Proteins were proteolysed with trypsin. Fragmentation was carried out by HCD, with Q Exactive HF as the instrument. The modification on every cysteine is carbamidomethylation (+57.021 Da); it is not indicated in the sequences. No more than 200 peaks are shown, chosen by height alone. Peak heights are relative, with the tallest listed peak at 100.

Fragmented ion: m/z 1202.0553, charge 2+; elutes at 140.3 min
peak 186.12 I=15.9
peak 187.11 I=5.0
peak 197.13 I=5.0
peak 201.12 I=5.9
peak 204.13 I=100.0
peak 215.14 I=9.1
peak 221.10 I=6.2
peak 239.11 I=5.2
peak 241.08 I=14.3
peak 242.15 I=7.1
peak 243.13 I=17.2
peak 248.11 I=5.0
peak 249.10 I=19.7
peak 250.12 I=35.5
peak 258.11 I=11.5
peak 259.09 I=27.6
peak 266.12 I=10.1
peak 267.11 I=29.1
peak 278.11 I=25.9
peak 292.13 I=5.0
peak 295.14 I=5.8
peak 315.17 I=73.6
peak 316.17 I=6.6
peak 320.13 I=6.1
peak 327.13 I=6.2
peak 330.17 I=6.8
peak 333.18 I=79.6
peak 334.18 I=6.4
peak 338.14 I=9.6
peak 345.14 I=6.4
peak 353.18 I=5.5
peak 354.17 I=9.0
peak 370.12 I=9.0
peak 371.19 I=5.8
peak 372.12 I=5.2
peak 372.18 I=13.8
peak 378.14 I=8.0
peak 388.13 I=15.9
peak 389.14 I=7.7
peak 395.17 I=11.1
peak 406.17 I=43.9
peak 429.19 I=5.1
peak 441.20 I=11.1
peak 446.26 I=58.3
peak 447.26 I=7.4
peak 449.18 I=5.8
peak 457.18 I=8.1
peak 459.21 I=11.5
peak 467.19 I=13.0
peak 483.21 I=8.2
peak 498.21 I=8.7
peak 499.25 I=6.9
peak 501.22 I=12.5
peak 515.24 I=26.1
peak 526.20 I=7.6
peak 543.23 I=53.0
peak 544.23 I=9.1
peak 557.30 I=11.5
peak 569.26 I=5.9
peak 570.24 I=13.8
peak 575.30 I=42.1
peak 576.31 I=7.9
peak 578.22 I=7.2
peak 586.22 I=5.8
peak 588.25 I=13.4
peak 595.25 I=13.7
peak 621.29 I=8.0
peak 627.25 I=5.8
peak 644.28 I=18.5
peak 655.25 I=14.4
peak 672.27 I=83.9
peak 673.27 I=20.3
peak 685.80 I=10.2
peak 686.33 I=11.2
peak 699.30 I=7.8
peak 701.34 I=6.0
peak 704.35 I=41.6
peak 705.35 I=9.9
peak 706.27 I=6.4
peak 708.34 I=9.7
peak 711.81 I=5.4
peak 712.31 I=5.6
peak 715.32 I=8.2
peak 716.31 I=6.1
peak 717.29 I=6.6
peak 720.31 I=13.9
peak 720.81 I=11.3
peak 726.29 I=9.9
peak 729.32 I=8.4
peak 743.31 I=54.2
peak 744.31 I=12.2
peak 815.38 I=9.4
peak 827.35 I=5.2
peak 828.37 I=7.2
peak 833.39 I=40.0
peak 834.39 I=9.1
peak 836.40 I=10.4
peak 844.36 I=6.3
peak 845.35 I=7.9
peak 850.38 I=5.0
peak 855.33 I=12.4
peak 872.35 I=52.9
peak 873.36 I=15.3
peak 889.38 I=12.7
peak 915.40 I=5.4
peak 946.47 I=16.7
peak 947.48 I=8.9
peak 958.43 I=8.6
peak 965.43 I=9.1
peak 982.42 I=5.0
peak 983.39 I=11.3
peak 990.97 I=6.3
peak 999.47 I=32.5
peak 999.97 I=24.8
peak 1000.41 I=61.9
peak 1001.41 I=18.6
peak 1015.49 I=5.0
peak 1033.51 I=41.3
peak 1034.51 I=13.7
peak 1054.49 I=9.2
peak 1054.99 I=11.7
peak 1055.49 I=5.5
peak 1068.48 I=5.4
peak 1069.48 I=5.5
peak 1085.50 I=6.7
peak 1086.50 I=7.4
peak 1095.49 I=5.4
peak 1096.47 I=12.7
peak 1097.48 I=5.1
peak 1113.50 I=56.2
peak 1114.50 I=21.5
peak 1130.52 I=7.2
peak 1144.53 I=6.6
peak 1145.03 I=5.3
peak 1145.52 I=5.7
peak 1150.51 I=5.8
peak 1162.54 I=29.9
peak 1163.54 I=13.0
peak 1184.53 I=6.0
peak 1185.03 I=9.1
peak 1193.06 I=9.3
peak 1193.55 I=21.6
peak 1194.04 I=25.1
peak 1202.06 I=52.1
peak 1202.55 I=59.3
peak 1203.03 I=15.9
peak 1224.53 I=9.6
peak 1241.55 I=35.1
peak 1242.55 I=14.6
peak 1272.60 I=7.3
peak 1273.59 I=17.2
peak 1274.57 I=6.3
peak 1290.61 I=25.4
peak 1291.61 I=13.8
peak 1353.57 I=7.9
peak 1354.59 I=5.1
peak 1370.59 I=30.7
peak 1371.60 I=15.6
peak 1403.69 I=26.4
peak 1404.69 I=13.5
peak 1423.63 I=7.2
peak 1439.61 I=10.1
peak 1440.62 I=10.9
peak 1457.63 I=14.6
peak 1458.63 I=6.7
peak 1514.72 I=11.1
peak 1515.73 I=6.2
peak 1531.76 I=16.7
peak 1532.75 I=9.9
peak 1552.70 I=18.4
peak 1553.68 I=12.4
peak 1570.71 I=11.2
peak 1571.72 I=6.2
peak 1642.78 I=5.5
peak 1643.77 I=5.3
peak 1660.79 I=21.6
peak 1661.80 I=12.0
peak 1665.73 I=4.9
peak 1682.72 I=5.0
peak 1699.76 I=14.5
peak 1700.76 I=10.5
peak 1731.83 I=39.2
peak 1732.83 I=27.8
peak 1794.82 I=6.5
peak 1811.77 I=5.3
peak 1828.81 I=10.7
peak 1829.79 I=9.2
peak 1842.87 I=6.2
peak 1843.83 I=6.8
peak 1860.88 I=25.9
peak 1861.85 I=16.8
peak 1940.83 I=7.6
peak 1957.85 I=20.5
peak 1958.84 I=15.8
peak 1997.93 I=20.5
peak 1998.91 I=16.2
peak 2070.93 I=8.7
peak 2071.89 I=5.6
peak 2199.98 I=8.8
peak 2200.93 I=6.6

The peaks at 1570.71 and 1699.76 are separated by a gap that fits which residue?
It works out to 129.05, which fits glutamate (E) (residue mass 129.04).

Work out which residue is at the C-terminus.
Lysine, i.e. K.

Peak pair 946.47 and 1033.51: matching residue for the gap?
The spacing of 87.04 matches serine (S), whose residue mass is 87.03.

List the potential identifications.
NYQHEAEQLQESLEEEIEGK
Est. probability: 0.99

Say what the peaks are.
204.13 -> y2; 333.18 -> y3; 446.26 -> y4; 575.30 -> y5; 704.35 -> y6; 833.39 -> y7; 946.47 -> y8; 1033.51 -> y9; 1162.54 -> y10; 1290.61 -> y11; 1403.69 -> y12; 1531.76 -> y13; 1660.79 -> y14; 1731.83 -> y15; 1860.88 -> y16; 1997.93 -> y17; 999.47 -> y17^2; 278.11 -> b2; 406.17 -> b3; 543.23 -> b4; 672.27 -> b5; 743.31 -> b6; 872.35 -> b7; 1000.41 -> b8; 1113.50 -> b9; 1241.55 -> b10; 621.29 -> b10^2; 1370.59 -> b11; 685.80 -> b11^2; 1457.63 -> b12; 729.32 -> b12^2; 1570.71 -> b13; 1699.76 -> b14; 850.38 -> b14^2; 1828.81 -> b15; 1957.85 -> b16; 2070.93 -> b17; 2199.98 -> b18; 186.12 -> y2-H2O; 187.11 -> y2-NH3; 315.17 -> y3-H2O; 686.33 -> y6-H2O; 815.38 -> y7-H2O; 1015.49 -> y9-H2O; 1144.53 -> y10-H2O; 1145.52 -> y10-NH3; 1272.60 -> y11-H2O; 1273.59 -> y11-NH3; 1514.72 -> y13-NH3; 1642.78 -> y14-H2O; 1842.87 -> y16-H2O; 1054.49 -> y18-H2O^2; 389.14 -> b3-NH3; 526.20 -> b4-NH3; 655.25 -> b5-NH3; 726.29 -> b6-NH3; 855.33 -> b7-NH3; 983.39 -> b8-NH3; 1095.49 -> b9-H2O; 1096.47 -> b9-NH3; 1224.53 -> b10-NH3; 1353.57 -> b11-NH3; 1439.61 -> b12-H2O; 720.31 -> b12-H2O^2; 1552.70 -> b13-H2O; 1553.68 -> b13-NH3; 1682.72 -> b14-NH3; 1811.77 -> b15-NH3; 1940.83 -> b16-NH3; 250.12 -> a2; 515.24 -> a4; 644.28 -> a5; 715.32 -> a6; 844.36 -> a7; 1085.50 -> a9; 1193.06 -> precursor-H2O^2; 1193.55 -> precursor-NH3^2; 1202.06 -> precursor^2; 201.12 -> internal-SL; 215.14 -> internal-LE-CO; 239.11 -> internal-HE-CO; 241.08 -> internal-EE-H2O; 242.15 -> internal-QL; 243.13 -> internal-LE; 249.10 -> internal-HE-H2O; 258.11 -> internal-EQ; 259.09 -> internal-EE; 266.12 -> internal-QH; 267.11 -> internal-HE; 292.13 -> internal-YQ; 320.13 -> internal-HEA-H2O; 327.13 -> internal-QES-H2O; 330.17 -> internal-ESL; 338.14 -> internal-HEA; 345.14 -> internal-QES; 353.18 -> internal-EQL-H2O; 354.17 -> internal-LEE-H2O; 371.19 -> internal-EQL; 372.18 -> internal-LEE; 395.17 -> internal-QHE; 429.19 -> internal-YQH; 459.21 -> internal-ESLE; 467.19 -> internal-HEAE; 501.22 -> internal-LEEE; 316.17 -> y3-H2O iso1; 334.18 -> y3 iso1; 447.26 -> y4 iso1; 544.23 -> b4 iso1; 576.31 -> y5 iso1; 673.27 -> b5 iso1; 705.35 -> y6 iso1; 720.81 -> b12-H2O^2 iso1; 744.31 -> b6 iso1; 834.39 -> y7 iso1; 873.36 -> b7 iso1; 947.48 -> y8 iso1; 999.97 -> y17^2 iso1; 1001.41 -> b8 iso1; 1034.51 -> y9 iso1; 1054.99 -> y18-H2O^2 iso1; 1055.49 -> y18-H2O^2 iso2; 1097.48 -> b9-NH3 iso1; 1114.50 -> b9 iso1; 1163.54 -> y10 iso1; 1242.55 -> b10 iso1; 1291.61 -> y11 iso1; 1371.60 -> b11 iso1; 1404.69 -> y12 iso1; 1440.62 -> b12-H2O iso1; 1458.63 -> b12 iso1; 1515.73 -> y13-NH3 iso1; 1571.72 -> b13 iso1; 1661.80 -> y14 iso1; 1700.76 -> b14 iso1; 1732.83 -> y15 iso1; 1958.84 -> b16 iso1

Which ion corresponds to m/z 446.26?
m/z 446.26 is y4: the last 4 residues (IEGK), charge 1+.

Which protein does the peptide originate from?
Myosin-4 (unc-54, P02566, Caenorhabditis elegans), residues 1344 to 1363.

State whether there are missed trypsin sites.
No missed cleavages.

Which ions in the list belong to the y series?
y2, y3, y4, y5, y6, y7, y8, y9, y10, y11, y12, y13, y14, y15, y16 and y17.